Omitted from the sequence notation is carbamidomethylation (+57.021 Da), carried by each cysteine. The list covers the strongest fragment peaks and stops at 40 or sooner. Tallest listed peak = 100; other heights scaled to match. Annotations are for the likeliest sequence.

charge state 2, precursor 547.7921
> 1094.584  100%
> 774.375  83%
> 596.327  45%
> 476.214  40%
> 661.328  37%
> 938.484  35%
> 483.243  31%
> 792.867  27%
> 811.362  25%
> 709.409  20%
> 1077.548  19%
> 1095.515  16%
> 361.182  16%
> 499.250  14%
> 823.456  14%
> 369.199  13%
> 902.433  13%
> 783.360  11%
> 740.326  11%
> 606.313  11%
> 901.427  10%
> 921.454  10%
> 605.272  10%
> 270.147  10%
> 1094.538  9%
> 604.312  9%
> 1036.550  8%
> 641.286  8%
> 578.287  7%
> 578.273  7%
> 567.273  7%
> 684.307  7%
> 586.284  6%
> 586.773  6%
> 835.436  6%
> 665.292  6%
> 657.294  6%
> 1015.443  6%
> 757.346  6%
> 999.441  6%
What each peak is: {"y3": 369.199, "y4": 483.243, "y5": 596.327, "y6": 709.409, "y7": 823.456, "y8": 938.484, "b5": 499.250, "y8-NH3": 921.454}
Best hit: GVDNLLNHGR
Probability: 0.99
PTMs: none
Molecular formula: C45H75N17O15
Calculated monoisotopic mass: 1093.5629 Da
Precursor error: +6.2 ppm
Intensity explained: 25%
Bond coverage: 6 of 9
From protein: Porin family protein (D1631_16400, A0A3M7TJD5)
Protein's organism: Chryseobacterium nematophagum
Residues the ladder does not order: G1-V2, H8-R10

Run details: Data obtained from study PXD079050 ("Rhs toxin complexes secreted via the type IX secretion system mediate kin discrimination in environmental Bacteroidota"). Species of origin: Chryseobacterium nematophagum. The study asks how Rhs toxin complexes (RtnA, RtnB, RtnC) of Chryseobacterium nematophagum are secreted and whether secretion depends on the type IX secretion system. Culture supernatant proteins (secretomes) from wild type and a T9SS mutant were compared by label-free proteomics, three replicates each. Sample conditions: material: culture supernatant (secreted proteins); time: overnight culture; extract: TCA precipitation. The protein sample was treated with trypsin for digestion. Mass spectrometer used: timsTOF HT.